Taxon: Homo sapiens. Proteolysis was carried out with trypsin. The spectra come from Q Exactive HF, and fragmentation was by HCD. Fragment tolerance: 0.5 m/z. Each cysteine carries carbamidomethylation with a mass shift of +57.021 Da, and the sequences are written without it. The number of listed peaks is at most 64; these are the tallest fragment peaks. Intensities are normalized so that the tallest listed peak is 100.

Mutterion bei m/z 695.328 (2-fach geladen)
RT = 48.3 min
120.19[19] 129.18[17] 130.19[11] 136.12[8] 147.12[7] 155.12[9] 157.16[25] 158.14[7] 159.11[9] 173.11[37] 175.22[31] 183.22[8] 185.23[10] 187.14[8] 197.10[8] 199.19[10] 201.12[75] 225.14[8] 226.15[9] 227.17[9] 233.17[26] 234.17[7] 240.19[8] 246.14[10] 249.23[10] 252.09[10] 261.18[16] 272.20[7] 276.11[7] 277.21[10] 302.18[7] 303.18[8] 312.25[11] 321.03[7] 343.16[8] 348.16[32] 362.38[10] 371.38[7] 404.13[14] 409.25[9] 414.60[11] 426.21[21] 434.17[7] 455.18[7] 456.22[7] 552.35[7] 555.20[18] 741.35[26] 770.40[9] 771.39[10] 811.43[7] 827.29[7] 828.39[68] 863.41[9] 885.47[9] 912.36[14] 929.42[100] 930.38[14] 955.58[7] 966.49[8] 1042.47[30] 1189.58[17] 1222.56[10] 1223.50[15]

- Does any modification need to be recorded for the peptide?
  Nope.

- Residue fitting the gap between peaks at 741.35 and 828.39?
  The peaks are 87.04 apart, matching serine (S) with residue mass 87.03.

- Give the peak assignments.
  y1 +R (175.22), y2 +H (312.25), y3 +N (426.21), y4 +E (555.20), y5 +W (741.35), y5^2 (371.38), y6 +S (828.39), y6^2 (414.60), y7 +T (929.42), y8 +L (1042.47), y9 +F (1189.58), b2 +AE (201.12), b3 +F (348.16), y1-18 (157.16), y3-17 (409.25), y6-17 (811.43), y7-17 (912.36), b2-18 (183.22), a2 (173.11), Imm-F (120.19), Imm-W (159.11), y7 13C (930.38)

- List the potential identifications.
  AEFLTSWENHR
Confidence in the match: 0.99

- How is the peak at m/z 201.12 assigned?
  m/z 201.12 represents b2, namely the first 2 residues (AE), charge 1+.

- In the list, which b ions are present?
  b2 and b3.

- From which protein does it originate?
  Anoctamin-10 (ANO10, Q9NW15), residues 381 to 391.